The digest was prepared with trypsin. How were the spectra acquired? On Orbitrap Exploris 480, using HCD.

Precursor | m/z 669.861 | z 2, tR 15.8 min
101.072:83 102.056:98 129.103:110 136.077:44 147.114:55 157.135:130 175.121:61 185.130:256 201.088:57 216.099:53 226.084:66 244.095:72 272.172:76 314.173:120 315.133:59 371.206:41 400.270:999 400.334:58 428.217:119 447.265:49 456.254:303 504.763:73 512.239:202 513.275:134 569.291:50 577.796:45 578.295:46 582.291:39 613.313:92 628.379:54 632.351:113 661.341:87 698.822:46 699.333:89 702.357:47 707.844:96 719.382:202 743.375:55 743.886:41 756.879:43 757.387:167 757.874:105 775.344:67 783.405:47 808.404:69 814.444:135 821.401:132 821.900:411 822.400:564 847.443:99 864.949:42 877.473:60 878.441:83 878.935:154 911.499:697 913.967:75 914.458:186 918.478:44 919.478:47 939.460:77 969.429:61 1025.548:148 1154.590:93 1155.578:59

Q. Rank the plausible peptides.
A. LAENPGEIDPRK (high, 99%)

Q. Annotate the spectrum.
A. y1 +K 147.114, y3 +PR 400.270, y5 +ID 628.379, y7 +GE 814.444, y8 +P 911.499, y8++ 456.254, y9 +N 1025.548, y9++ 513.275, y10 +E 1154.590, y10++ 577.796, y11++ +A 613.313, b2 +LA 185.130, b3 +E 314.173, b4 +N 428.217, b6 +PG 582.291, b9 +EID 939.460, y1-H2O 129.103, y9-NH3++ 504.763, y10-NH3++ 569.291, a2 157.135, prec-NH3++ 661.341, internal AE 201.088, internal EN-CO 216.099, internal EN-H2O 226.084, internal EN 244.095, internal AEN 315.133, internal PGEID 512.239, imm E 102.056, y10++ isotope 578.295

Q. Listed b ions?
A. b2, b3, b4, b6 and b9.

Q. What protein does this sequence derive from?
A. D-tagatose-1,6-bisphosphate aldolase subunit GatY (DEACI_0378, A0A8S0WVP0), residues 247 to 258.

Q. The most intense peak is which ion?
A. You are looking at y3 at m/z 400.270, which corresponds to the last 3 residues (PRK), charge 1+.